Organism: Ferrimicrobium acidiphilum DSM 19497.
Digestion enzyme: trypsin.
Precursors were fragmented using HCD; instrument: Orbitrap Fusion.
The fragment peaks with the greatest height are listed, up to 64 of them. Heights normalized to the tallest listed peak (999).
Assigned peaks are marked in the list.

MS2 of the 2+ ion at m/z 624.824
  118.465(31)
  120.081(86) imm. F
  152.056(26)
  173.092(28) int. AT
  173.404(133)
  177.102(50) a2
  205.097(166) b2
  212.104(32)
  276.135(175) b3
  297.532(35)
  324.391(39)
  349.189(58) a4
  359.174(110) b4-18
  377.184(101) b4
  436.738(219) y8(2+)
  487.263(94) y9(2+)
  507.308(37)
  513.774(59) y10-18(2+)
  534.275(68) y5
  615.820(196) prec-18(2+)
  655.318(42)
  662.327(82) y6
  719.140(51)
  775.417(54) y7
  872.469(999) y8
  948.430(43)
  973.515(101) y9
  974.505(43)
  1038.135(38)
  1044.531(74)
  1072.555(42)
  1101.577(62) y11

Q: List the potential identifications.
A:
  FGATPIQNMAAK [0.99]

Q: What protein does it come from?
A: Penicillin-binding protein PbpB (pbpB1, A0A0D8FXR8), residues 417 to 428.